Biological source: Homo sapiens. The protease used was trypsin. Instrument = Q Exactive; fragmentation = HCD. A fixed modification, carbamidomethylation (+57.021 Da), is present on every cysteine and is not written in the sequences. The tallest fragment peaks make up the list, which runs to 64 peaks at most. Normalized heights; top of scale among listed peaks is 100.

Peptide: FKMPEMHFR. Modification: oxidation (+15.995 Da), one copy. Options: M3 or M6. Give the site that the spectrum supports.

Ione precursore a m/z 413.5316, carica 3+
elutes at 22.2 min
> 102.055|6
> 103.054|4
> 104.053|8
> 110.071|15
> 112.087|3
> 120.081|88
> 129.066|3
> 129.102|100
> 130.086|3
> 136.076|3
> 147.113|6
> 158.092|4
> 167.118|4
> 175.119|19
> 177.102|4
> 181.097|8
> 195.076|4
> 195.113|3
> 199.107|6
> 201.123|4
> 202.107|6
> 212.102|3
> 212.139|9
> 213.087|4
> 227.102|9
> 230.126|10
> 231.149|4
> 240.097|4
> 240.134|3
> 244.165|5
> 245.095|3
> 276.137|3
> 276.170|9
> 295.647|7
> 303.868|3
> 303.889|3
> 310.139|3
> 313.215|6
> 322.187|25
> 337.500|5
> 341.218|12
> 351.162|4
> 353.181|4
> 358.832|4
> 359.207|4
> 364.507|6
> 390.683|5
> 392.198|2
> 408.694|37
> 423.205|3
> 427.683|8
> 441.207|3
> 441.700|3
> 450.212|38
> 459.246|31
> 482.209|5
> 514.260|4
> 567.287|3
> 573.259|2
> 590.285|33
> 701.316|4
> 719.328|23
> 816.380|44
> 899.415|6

On the basis of y6(2+) at 408.694, y4 at 590.285 and y6 at 816.380, the site that fits is M3, not M6. Site = M3; peptide = FKM[+15.9949]PEMHFR.

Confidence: 99%
Fragment ions: 120.081 is F immonium; 816.380 is y6; 450.212 is y7-CH4SO(2+); 408.694 is y6(2+); 590.285 is y4; 459.246 is y3; 322.187 is y2; 719.328 is y5; 175.119 is y1; 110.071 is H immonium; 230.126 is y3(2+); 227.102 is internal-PE; 276.170 is b2; 104.053 is M immonium; 295.647 is y4(2+); 199.107 is internal-PE-CO; 102.055 is E immonium; 364.507 is y8(3+); 899.415 is y7-CH4SO; 482.209 is y7(2+); 359.207 is b3-CH4SO; 158.092 is y1-NH3; 701.316 is y5-H2O; 351.162 is y5-H2O(2+); 245.095 is internal-M[+15.9949]P; 423.205 is b3; 276.137 is internal-KM[+15.9949]; 112.087 is R-NH3 immonium; 392.198 is parent-CH4SO(3+); 573.259 is y4-NH3